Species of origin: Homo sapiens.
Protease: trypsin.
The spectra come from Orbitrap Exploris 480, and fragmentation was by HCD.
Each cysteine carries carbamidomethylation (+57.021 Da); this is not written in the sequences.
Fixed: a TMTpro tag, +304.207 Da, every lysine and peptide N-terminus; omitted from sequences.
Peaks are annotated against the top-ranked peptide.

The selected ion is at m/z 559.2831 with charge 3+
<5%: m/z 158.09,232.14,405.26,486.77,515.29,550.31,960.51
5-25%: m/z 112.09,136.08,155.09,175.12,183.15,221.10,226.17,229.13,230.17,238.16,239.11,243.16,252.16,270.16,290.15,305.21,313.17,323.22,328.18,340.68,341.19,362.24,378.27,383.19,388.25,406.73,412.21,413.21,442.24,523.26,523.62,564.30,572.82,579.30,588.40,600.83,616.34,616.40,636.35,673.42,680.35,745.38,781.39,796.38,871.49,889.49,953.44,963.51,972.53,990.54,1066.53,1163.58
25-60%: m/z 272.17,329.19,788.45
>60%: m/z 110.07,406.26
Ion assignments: 175.12 = y1, 406.26 = b1, 616.40 = b3, 673.42 = b4, 788.45 = b5, 889.49 = b6, 990.54 = b7, 564.30 = b8++, 158.09 = y1-NH3, 270.16 = y2-H2O, 136.08 = y2-NH3++, 871.49 = b6-H2O, 972.53 = b7-H2O, 378.27 = a1, 588.40 = a3, 383.19 = int(PLGD), 110.07 = Imm-H, 112.09 = Imm-R-NH3, 305.21 = intact tag
Putative peptide: TPLGDTTHTCP(+15.99)R (tentative, 50%); else TPLGDTTH(+15.99)TCPR (speculative, 10%)
Measured neutral mass: 1674.827 Da